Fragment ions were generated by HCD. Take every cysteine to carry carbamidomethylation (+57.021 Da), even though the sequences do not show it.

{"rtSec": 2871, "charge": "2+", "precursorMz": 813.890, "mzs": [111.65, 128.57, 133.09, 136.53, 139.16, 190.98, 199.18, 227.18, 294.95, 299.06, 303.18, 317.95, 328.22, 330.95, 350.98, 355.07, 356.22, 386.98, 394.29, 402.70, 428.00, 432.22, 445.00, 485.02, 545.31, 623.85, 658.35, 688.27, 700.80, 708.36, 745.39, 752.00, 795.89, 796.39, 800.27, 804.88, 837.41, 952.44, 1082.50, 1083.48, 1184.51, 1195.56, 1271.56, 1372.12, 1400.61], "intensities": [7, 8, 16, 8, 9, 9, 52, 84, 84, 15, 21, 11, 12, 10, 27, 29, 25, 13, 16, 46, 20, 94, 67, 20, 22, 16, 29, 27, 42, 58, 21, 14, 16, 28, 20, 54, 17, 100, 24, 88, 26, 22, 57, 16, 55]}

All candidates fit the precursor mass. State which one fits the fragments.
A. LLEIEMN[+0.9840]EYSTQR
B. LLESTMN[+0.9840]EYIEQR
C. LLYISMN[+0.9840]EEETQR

B (LLESTMN[+0.9840]EYIEQR). Matching b and y ions: 6 for A, 14 for B and 4 for C.

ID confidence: confident, 99%
Explained peaks: 199.18 [a2] | 227.18 [b2] | 303.18 [y2] | 328.22 [a3] | 356.22 [b3] | 432.22 [y3] | 545.31 [y4] | 700.80 [y11++] | 708.36 [y5] | 804.88 [precursor-H2O++] | 837.41 [y6] | 952.44 [y7] | 1083.48 [y8] | 1184.51 [y9] | 1195.56 [b10] | 1271.56 [y10] | 1400.61 [y11]